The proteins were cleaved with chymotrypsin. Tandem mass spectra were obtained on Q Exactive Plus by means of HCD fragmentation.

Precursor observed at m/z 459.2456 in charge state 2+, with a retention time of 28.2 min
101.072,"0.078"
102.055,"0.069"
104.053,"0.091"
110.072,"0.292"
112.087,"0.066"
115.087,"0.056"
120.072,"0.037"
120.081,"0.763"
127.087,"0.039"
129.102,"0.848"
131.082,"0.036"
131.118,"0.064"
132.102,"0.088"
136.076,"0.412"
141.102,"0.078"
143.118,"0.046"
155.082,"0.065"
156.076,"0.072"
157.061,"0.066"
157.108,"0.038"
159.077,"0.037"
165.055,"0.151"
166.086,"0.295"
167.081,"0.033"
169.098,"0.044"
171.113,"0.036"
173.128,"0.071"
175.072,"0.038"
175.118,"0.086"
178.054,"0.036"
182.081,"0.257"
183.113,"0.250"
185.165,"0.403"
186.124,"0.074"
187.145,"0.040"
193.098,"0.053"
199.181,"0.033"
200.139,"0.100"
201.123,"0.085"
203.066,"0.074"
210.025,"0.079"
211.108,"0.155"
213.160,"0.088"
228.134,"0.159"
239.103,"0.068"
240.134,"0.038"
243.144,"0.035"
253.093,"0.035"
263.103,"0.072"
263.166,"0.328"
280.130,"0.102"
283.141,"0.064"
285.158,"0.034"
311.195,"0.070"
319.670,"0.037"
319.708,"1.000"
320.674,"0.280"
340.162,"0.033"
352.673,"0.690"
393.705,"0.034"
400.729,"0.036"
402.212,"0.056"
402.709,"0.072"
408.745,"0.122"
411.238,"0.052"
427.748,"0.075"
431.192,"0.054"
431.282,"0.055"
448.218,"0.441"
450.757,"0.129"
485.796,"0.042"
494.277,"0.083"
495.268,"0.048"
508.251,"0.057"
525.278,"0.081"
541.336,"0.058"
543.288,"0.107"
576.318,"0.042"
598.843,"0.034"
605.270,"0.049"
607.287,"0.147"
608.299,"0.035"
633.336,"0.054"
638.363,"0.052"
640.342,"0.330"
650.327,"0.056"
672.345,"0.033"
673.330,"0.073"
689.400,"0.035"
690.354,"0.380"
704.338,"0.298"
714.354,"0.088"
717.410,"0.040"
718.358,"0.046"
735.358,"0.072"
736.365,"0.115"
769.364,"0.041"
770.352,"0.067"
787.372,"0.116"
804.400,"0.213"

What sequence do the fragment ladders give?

At charge 2+, a precursor m/z of 459.2456 gives a neutral mass of 916.477 Da.

We read the y series from the C-terminus, starting from water plus a proton (19.018):
y1 166.086: +147.068 = F
y2 280.130: +114.044 = N
y4 448.218: +168.088 = a gap, perhaps A + P
y5 576.318: +128.100 = K
y6 633.336: +57.018 = G
y7 690.354: +57.018 = G
y8 804.400: +114.046 = N
Step from the last y ion to MH+: 113.08 = L/I

b series (read from the N-terminus; start 1.007, a proton):
b2 228.134: +227.127 = a gap, perhaps A + R, or L/I + N, or Q + V
b3 285.158: +57.024 = G
b? 638.363: +353.205 = an unassigned stretch
From the final b ion to the full peptide (MH+, water subtracted): 261.11 = a gap, perhaps F + N

The steps fix LNGGK[gap 168.088]NF, where a mass stands for residues that they leave open. Mass does not tell L from I, so L stands for either.

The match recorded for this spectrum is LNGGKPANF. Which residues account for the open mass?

168.088 = PA (calculated 168.090)
Peptide mass: 916.477 Da (calculated).

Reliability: 99%
Peaks accounted for: immonium F at 120.081, y1 at 166.086, a2 at 200.139, b2-17 at 211.108, b2 at 228.134, int. GGK at 243.144, y2-17 at 263.103, y2 at 280.130, int. PAN at 283.141, b3 at 285.158, y8^2 at 402.709, int. KPAN at 411.238, y4-17 at 431.192, y4 at 448.218, y5 at 576.318, y6 at 633.336, b7 at 638.363, y7-17 at 673.330, y7 at 690.354, y8-17 at 787.372, y8 at 804.400